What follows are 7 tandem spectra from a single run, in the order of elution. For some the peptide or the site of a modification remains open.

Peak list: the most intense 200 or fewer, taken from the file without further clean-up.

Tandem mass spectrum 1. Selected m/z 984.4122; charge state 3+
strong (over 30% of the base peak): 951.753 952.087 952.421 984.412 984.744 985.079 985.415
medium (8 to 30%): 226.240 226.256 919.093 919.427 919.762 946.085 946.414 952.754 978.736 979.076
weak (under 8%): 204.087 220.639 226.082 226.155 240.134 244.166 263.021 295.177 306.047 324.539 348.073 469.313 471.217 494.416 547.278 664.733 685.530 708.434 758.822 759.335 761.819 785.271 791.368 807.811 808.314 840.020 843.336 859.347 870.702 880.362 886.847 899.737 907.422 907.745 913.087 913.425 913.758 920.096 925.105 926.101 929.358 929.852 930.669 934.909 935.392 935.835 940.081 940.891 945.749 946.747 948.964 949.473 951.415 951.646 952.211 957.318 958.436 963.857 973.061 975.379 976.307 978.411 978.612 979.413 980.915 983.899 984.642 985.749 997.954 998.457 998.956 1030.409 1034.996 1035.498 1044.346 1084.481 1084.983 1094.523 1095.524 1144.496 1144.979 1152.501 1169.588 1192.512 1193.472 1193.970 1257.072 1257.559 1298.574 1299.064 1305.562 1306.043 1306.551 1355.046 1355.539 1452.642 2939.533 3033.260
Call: KESGS(+79.97)TDGDSPTEKDAGDSNSGLS(+79.97)PKPK
Posterior probability: 50%
Lower-ranked matches: KES(+79.97)GSTDGDSPTEKDAGDSNSGLS(+79.97)PKPK (30%); KESGST(+79.97)DGDSPTEKDAGDSNSGLS(+79.97)PKPK (5%)
The site of the modification is ambiguous.
Precursor neutral mass: 2950.215 Da
Assigned peaks (top candidate):
mz,ion
244.166,y2
469.313,y4
1094.523,y10
1452.642,y14
997.954,y19²⁺
785.271,b7
957.318,b9
1044.346,b10
807.811,b15²⁺
843.336,b16²⁺
929.358,b18²⁺
226.155,y2-H2O
708.434,y7-H3PO4
1192.512,y11-NH3
948.964,y19-H3PO4²⁺
1034.996,y21-H3PO4²⁺
240.134,b2-H2O
471.217,b5-H3PO4
859.347,b9-H3PO4
758.822,b15-H3PO4²⁺
880.362,b18-H3PO4²⁺
963.857,b19-H2O²⁺
980.915,b20-H3PO4²⁺
1305.562,b26-H3PO4²⁺
951.753,precursor-H3PO4³⁺
978.411,precursor-H2O³⁺
978.736,precursor-NH3³⁺
984.412,precursor³⁺
808.314,b15²⁺ iso1
929.852,b18²⁺ iso1
949.473,y19-H3PO4²⁺ iso1
952.087,precursor-H3PO4³⁺ iso1
952.421,precursor-H3PO4³⁺ iso2
952.754,precursor-H3PO4³⁺ iso3
979.076,precursor-NH3³⁺ iso1
979.413,precursor-NH3³⁺ iso2
984.744,precursor³⁺ iso1
985.079,precursor³⁺ iso2
985.415,precursor³⁺ iso3
1035.498,y21-H3PO4²⁺ iso1
1095.524,y10 iso1

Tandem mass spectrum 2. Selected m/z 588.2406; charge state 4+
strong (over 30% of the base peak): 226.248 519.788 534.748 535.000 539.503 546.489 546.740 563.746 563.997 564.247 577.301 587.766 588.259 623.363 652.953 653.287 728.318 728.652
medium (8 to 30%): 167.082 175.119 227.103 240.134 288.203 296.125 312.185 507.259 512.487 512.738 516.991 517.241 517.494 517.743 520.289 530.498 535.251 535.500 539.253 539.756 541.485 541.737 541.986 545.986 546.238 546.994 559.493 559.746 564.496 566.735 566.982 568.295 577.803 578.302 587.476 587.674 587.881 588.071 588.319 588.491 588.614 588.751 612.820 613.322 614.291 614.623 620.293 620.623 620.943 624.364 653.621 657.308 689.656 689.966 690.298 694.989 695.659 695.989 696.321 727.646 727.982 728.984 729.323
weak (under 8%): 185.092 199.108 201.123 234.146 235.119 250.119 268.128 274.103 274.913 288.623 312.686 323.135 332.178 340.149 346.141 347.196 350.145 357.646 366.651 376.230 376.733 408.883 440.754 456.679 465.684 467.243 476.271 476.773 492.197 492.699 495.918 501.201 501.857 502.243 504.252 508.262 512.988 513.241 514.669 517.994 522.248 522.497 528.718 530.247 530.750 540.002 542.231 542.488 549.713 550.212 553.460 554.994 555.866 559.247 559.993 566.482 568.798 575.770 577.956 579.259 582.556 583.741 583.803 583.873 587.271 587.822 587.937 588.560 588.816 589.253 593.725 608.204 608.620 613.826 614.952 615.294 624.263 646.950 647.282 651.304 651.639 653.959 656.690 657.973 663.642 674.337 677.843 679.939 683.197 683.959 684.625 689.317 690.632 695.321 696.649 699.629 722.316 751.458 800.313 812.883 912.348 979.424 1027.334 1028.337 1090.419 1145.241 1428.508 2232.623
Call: S(+79.97)PEPHDS(+79.97)SEADSAEKPTHIR
Posterior probability: 60%
Lower-ranked matches: S(+79.97)PEPHDSS(+79.97)EADSAEKPTHIR (35%)
The site of the modification is ambiguous.
Precursor neutral mass: 2348.933 Da
Assigned peaks (top candidate):
mz,ion
175.119,y1
288.203,y2
623.363,y5
312.185,y5²⁺
751.458,y6
376.230,y6²⁺
440.754,y7²⁺
476.271,y8²⁺
519.788,y9²⁺
577.301,y10²⁺
612.820,y11²⁺
408.883,y11³⁺
652.953,y17³⁺
728.318,y19³⁺
546.489,y19⁴⁺
656.690,b11²⁺
568.295,y10-H2O²⁺
812.883,y15-H3PO4²⁺
167.082,b2-H3PO4
296.125,b3-H3PO4
323.135,b6-H3PO4²⁺
514.669,b9-H3PO4²⁺
563.746,precursor-H3PO4⁴⁺
583.741,precursor-H2O⁴⁺
274.103,int ADS
350.145,int PHD
312.686,y5²⁺ iso1
376.733,y6²⁺ iso1
520.289,y9²⁺ iso1
546.740,y19⁴⁺ iso1
546.994,y19⁴⁺ iso2
563.997,precursor-H3PO4⁴⁺ iso1
564.247,precursor-H3PO4⁴⁺ iso2
564.496,precursor-H3PO4⁴⁺ iso3
568.798,y10-H2O²⁺ iso1
577.803,y10²⁺ iso1
578.302,y10²⁺ iso2
613.322,y11²⁺ iso1
613.826,y11²⁺ iso2
624.364,y5 iso1
653.287,y17³⁺ iso1
653.621,y17³⁺ iso2
653.959,y17³⁺ iso3
728.652,y19³⁺ iso1
728.984,y19³⁺ iso2
729.323,y19³⁺ iso3

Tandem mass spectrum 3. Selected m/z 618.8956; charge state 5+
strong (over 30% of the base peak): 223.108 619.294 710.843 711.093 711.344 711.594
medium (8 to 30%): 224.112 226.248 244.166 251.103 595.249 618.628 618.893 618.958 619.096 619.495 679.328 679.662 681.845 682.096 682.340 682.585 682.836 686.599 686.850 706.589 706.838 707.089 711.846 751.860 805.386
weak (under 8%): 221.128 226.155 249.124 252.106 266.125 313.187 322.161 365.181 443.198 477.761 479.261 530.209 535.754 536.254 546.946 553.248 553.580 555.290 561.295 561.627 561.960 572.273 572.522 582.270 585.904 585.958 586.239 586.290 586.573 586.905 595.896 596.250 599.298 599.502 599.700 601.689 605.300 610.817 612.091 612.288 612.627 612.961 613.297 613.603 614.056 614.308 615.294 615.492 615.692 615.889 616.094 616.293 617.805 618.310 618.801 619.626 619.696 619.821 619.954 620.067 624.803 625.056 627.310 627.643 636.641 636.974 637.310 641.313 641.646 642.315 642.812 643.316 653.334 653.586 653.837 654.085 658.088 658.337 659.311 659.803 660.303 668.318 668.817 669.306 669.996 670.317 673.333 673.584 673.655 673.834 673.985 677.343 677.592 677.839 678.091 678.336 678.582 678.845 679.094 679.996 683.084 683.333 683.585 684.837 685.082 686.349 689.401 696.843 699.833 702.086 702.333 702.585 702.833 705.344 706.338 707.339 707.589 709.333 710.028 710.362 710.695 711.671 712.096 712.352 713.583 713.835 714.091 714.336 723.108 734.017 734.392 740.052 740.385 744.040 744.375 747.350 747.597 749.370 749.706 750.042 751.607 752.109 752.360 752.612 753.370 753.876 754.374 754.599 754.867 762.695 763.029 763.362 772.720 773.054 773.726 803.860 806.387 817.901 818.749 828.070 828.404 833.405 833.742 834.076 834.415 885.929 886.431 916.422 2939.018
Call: SYNGTDHSTPTRPIIDQHHQPLPSS(+79.97)PK
Posterior probability: 75%
Lower-ranked matches: SYNGTDHSTPTRPIIDQHHQPLPS(+79.97)SPK (15%)
The site of the modification is ambiguous.
Precursor neutral mass: 3089.442 Da
Assigned peaks (top candidate):
mz,ion
244.166,y2
595.249,y5
805.386,y7
535.754,y9²⁺
668.318,y11²⁺
710.028,y18³⁺
772.720,y20³⁺
251.103,b2
762.695,b20³⁺
226.155,y2-H2O
313.187,y3-H3PO4
916.422,y8-NH3
659.311,y11-H2O²⁺
659.803,y11-NH3²⁺
223.108,a2
599.298,precursor-H3PO4⁵⁺
615.294,precursor-H2O⁵⁺
615.492,precursor-NH3⁵⁺
618.893,precursor⁵⁺
224.112,a2 iso1
252.106,b2 iso1
536.254,y9²⁺ iso1
596.250,y5 iso1
599.502,precursor-H3PO4⁵⁺ iso1
599.700,precursor-H3PO4⁵⁺ iso2
615.692,precursor-NH3⁵⁺ iso1
615.889,precursor-NH3⁵⁺ iso2
616.094,precursor-NH3⁵⁺ iso3
619.096,precursor⁵⁺ iso1
619.294,precursor⁵⁺ iso2
619.495,precursor⁵⁺ iso3
660.303,y11-NH3²⁺ iso1
668.817,y11²⁺ iso1
710.362,y18³⁺ iso1
710.695,y18³⁺ iso2
763.029,b20³⁺ iso1
763.362,b20³⁺ iso2
773.054,y20³⁺ iso1
806.387,y7 iso1

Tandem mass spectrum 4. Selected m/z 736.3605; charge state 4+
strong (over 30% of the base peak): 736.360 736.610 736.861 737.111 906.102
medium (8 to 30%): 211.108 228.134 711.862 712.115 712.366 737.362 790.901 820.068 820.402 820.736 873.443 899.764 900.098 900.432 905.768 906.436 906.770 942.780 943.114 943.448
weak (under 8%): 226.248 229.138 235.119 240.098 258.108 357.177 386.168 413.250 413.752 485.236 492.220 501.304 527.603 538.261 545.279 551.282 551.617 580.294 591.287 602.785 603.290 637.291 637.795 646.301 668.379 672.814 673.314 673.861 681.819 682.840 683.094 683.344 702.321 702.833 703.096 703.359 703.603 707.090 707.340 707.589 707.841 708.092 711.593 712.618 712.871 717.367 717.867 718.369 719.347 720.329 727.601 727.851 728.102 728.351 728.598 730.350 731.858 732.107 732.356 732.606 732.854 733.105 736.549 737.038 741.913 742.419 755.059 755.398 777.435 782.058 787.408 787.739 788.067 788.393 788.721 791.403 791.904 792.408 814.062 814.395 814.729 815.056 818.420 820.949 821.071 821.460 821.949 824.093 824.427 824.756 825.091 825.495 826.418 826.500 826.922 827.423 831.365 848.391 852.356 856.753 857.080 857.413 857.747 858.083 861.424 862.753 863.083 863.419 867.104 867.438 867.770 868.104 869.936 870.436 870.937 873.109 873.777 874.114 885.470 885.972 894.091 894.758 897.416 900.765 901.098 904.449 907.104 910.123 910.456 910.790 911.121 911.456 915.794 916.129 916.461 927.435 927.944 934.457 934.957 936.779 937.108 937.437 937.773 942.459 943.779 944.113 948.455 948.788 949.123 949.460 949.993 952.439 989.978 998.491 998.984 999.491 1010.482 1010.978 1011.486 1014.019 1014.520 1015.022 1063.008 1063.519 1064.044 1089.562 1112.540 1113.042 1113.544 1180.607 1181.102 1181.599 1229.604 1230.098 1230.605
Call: VQEQPHVEQESAFSTRPS(+79.97)PARPVSAK
Posterior probability: 95%
Mass error: +1.5 ppm; Share of listed intensity explained: 70%; Backbone bonds with an ion: 15 of 25; Precursor neutral mass: 2941.413 Da
Assigned peaks:
mz,ion
501.304,y5
825.495,y8
413.250,y8²⁺
545.279,y10²⁺
717.367,y13²⁺
790.901,y14²⁺
527.603,y14³⁺
826.418,y15²⁺
551.282,y15³⁺
869.936,y16²⁺
580.294,y16³⁺
934.457,y17²⁺
998.491,y18²⁺
1063.008,y19²⁺
1112.540,y20²⁺
1229.604,y22²⁺
820.068,y22³⁺
862.753,y23³⁺
905.768,y24³⁺
948.455,y25³⁺
711.593,y25⁴⁺
228.134,b2
357.177,b3
485.236,b4
719.347,b6
818.420,b7
538.261,b9²⁺
602.785,b10²⁺
646.301,b11²⁺
681.819,b12²⁺
927.435,b16²⁺
668.379,y13-H3PO4²⁺
741.913,y14-H3PO4²⁺
777.435,y15-H3PO4²⁺
820.949,y16-H3PO4²⁺
861.424,y16-NH3²⁺
885.470,y17-H3PO4²⁺
989.978,y18-NH3²⁺
1014.019,y19-H3PO4²⁺
1180.607,y22-H3PO4²⁺
211.108,b2-NH3
702.321,b6-NH3
637.291,b11-H2O²⁺
672.814,b12-H2O²⁺
1010.482,b18-H3PO4²⁺
711.862,precursor-H3PO4⁴⁺
731.858,precursor-H2O⁴⁺
732.107,precursor-NH3⁴⁺
736.360,precursor⁴⁺
235.119,int PH
240.098,int QE-H2O
258.108,int QE
386.168,int QEQ
492.220,int EQPH
591.287,int PHVEQ
720.329,int PHVEQE
229.138,b2 iso1
413.752,y8²⁺ iso1
551.617,y15³⁺ iso1
603.290,b10²⁺ iso1
637.795,b11-H2O²⁺ iso1
673.314,b12-H2O²⁺ iso1
712.115,precursor-H3PO4⁴⁺ iso1
712.366,precursor-H3PO4⁴⁺ iso2
712.618,precursor-H3PO4⁴⁺ iso3
717.867,y13²⁺ iso1
718.369,y13²⁺ iso2
732.356,precursor-NH3⁴⁺ iso1
732.606,precursor-NH3⁴⁺ iso2
732.854,precursor-NH3⁴⁺ iso3
736.610,precursor⁴⁺ iso1
736.861,precursor⁴⁺ iso2
737.111,precursor⁴⁺ iso3
742.419,y14-H3PO4²⁺ iso1
791.403,y14²⁺ iso1
791.904,y14²⁺ iso2
792.408,y14²⁺ iso3
820.402,y22³⁺ iso1
820.736,y22³⁺ iso2
821.071,y22³⁺ iso3
826.500,y8 iso1
826.922,y15²⁺ iso1
827.423,y15²⁺ iso2
863.083,y23³⁺ iso1
863.419,y23³⁺ iso2
870.436,y16²⁺ iso1
870.937,y16²⁺ iso2
885.972,y17-H3PO4²⁺ iso1
906.102,y24³⁺ iso1
906.436,y24³⁺ iso2
906.770,y24³⁺ iso3
927.944,b16²⁺ iso1
934.957,y17²⁺ iso1
948.788,y25³⁺ iso1
949.123,y25³⁺ iso2
949.460,y25³⁺ iso3
998.984,y18²⁺ iso1
999.491,y18²⁺ iso2
1010.978,b18-H3PO4²⁺ iso1
1011.486,b18-H3PO4²⁺ iso2
1014.520,y19-H3PO4²⁺ iso1
1015.022,y19-H3PO4²⁺ iso2
1113.042,y20²⁺ iso1
1113.544,y20²⁺ iso2
1181.102,y22-H3PO4²⁺ iso1
1181.599,y22-H3PO4²⁺ iso2
1230.098,y22²⁺ iso1
1230.605,y22²⁺ iso2

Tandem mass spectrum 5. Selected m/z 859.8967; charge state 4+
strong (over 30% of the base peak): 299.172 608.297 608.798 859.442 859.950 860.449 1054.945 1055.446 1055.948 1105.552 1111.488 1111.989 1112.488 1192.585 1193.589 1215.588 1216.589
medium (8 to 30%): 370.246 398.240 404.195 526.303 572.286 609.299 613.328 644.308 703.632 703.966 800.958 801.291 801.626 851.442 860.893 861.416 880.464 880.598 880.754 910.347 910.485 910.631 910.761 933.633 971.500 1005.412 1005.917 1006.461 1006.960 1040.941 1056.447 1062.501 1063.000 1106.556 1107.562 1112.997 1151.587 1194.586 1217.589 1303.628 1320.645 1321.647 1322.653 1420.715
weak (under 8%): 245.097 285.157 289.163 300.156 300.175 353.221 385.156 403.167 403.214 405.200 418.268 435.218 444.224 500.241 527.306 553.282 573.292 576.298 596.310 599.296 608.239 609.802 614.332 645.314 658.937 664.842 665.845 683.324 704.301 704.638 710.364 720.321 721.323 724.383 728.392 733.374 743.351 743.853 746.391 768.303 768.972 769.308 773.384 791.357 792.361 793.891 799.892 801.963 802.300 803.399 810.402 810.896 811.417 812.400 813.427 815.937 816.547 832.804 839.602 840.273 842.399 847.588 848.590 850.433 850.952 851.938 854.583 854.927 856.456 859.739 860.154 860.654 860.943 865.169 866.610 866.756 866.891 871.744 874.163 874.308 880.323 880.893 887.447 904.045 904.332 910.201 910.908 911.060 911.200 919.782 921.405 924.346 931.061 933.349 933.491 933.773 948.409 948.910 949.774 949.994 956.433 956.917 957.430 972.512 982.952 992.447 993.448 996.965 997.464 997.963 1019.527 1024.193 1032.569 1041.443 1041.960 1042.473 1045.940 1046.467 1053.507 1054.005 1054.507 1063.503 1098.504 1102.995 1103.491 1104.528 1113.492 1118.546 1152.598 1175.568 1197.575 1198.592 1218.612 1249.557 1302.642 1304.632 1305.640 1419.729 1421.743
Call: RAPGGS(+79.97)PTYSTGSSAHWDNVIPM(+15.99)GTLQPAPC(+57.02)K
Posterior probability: 35%
Lower-ranked matches: RAPGGSPTY(+79.97)STGSSAHWDNVIPM(+15.99)GTLQPAPC(+57.02)K (20%); RAPGGSPT(+79.97)YSTGSSAHWDNVIPM(+15.99)GTLQPAPC(+57.02)K (10%); RAPGGSPTYS(+79.97)TGSSAHWDNVIPM(+15.99)GTLQPAPC(+57.02)K (10%)
The site of the modification is ambiguous.
Precursor neutral mass: 3435.558 Da
Assigned peaks (top candidate):
mz,ion
404.195,y3
572.286,y5
813.427,y7
971.500,y9
1215.588,y11
608.297,y11²⁺
664.842,y12²⁺
1005.412,b19²⁺
1054.945,b20²⁺
703.632,b20³⁺
1111.488,b21²⁺
683.324,y6-NH3
1151.587,y11-CH4SO
1197.575,y11-H2O
576.298,y11-CH4SO²⁺
599.296,y11-H2O²⁺
435.218,b9-H3PO4²⁺
1045.940,b20-H2O²⁺
1062.501,b21-H3PO4²⁺
403.167,int PM(+15.99)GT
644.308,int PM(+15.99)GTLQ
405.200,y3 iso1
573.292,y5 iso1
608.798,y11²⁺ iso1
609.299,y11²⁺ iso2
609.802,y11²⁺ iso3
645.314,int PM(+15.99)GTLQ iso1
703.966,b20³⁺ iso1
704.301,b20³⁺ iso2
704.638,b20³⁺ iso3
972.512,y9 iso1
1005.917,b19²⁺ iso1
1055.446,b20²⁺ iso1
1055.948,b20²⁺ iso2
1056.447,b20²⁺ iso3
1063.000,b21-H3PO4²⁺ iso1
1063.503,b21-H3PO4²⁺ iso2
1111.989,b21²⁺ iso1
1112.488,b21²⁺ iso2
1112.997,b21²⁺ iso3
1152.598,y11-CH4SO iso1
1216.589,y11 iso1
1217.589,y11 iso2
Looks chimeric with: LNAVQSPFQDAESIAK, 2+, precursor 859.45. Ions: b3 299.172, b4 398.240, y4 418.268, b6 613.328, y7 733.374, y10 1105.552, y11 1192.585, y12 1320.645

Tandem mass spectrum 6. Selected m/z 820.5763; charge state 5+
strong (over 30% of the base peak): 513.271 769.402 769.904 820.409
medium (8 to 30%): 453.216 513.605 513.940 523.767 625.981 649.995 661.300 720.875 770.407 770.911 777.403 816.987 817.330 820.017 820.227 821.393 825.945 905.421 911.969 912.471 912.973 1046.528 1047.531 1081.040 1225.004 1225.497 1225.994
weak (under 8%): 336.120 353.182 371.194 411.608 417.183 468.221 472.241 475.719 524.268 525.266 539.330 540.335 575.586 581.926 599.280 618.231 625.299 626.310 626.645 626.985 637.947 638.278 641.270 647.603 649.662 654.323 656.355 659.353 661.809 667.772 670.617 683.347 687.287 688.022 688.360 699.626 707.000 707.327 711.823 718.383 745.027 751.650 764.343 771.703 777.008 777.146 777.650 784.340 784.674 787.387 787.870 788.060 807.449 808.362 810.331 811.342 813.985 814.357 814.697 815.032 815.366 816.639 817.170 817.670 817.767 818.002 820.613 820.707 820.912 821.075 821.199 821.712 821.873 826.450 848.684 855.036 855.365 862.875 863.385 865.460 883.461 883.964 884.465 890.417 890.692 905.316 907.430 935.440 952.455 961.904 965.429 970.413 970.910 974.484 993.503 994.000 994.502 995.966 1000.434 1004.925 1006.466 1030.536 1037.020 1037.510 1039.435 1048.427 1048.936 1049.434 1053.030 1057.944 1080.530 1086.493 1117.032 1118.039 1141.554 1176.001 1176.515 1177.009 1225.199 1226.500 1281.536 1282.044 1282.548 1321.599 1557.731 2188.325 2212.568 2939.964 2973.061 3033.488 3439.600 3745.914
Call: FPSMEKPQFDHQNS(+79.97)SVSSYGDLPELQRPETSPLDR
Posterior probability: 35%
Lower-ranked matches: FPS(+79.97)MEKPQFDHQNSSVSSYGDLPELQRPETSPLDR (30%); FPSMEKPQFDHQNSS(+79.97)VSSYGDLPELQRPETSPLDR (20%)
The site of the modification is ambiguous.
Precursor neutral mass: 4097.845 Da
Assigned peaks (top candidate):
mz,ion
656.355,y11²⁺
720.875,y12²⁺
769.402,y13²⁺
513.271,y13³⁺
825.945,y14²⁺
883.461,y15²⁺
911.969,y16²⁺
993.503,y17²⁺
1037.020,y18²⁺
1080.530,y19²⁺
970.413,b16²⁺
1225.004,b21²⁺
1281.536,b22²⁺
961.904,b16-NH3²⁺
1004.925,b17-H2O²⁺
1048.427,b18-H2O²⁺
1048.936,b18-NH3²⁺
1176.001,b21-H3PO4²⁺
817.170,precursor-NH3⁵⁺
336.120,int YGD
353.182,int ELQ-H2O
371.194,int ELQ
513.605,y13³⁺ iso1
513.940,y13³⁺ iso2
769.904,y13²⁺ iso1
770.407,y13²⁺ iso2
770.911,y13²⁺ iso3
826.450,y14²⁺ iso1
883.964,y15²⁺ iso1
884.465,y15²⁺ iso2
912.471,y16²⁺ iso1
912.973,y16²⁺ iso2
970.910,b16²⁺ iso1
994.000,y17²⁺ iso1
994.502,y17²⁺ iso2
1049.434,b18-NH3²⁺ iso1
1081.040,y19²⁺ iso1
1225.497,b21²⁺ iso1
1225.994,b21²⁺ iso2
1226.500,b21²⁺ iso3
1282.044,b22²⁺ iso1
1282.548,b22²⁺ iso2

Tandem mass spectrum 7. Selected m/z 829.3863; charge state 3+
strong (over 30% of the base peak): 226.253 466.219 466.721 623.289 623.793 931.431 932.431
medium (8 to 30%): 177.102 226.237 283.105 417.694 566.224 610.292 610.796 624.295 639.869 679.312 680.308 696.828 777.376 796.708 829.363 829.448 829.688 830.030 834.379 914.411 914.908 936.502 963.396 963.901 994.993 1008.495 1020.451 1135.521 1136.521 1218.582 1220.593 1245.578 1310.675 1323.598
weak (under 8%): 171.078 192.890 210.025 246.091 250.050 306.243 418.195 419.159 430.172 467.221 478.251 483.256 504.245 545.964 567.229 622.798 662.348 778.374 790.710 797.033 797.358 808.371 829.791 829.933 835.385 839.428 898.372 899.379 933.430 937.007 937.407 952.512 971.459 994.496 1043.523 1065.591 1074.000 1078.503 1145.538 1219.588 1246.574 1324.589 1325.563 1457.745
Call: LTS(+79.97)PVSSGQLLGMGFPPGMESTGR
Posterior probability: 55%
Lower-ranked matches: LTSPVS(+79.97)SGQLLGMGFPPGMESTGR (15%); LTSPVSS(+79.97)GQLLGMGFPPGMESTGR (10%); LT(+79.97)SPVSSGQLLGMGFPPGMESTGR (5%)
The site of the modification is ambiguous.
Precursor neutral mass: 2485.137 Da
Assigned peaks (top candidate):
mz,ion
680.308,y6
834.379,y8
417.694,y8²⁺
931.431,y9
466.219,y9²⁺
1078.503,y10
1135.521,y11
1323.598,y13
1136.521,y22²⁺
937.407,b9
1220.593,b12
914.411,y9-NH3
839.428,b9-H3PO4
952.512,b10-H3PO4
1065.591,b11-H3PO4
1310.675,b14-H3PO4
1457.745,b15-H3PO4
246.091,int GMG
418.195,y8²⁺ iso1
466.721,y9²⁺ iso1
467.221,y9²⁺ iso2
835.385,y8 iso1
932.431,y9 iso1
933.430,y9 iso2

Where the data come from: This sample is of Arabidopsis thaliana origin. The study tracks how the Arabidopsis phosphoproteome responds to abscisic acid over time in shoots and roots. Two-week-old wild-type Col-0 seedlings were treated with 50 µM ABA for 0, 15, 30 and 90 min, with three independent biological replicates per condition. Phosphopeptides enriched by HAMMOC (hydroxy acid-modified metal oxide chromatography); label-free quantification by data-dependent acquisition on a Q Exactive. Conditions of this sample: strain: Col-0; genotype: wild type; material: shoot; treatment: abscisic acid (ABA); dose: 50 µM; time: 90 min; extract: phosphopeptide enrichment (HAMMOC). Proteolytic enzyme: trypsin. For these measurements the instrument was Q Exactive and fragmentation was done by HCD.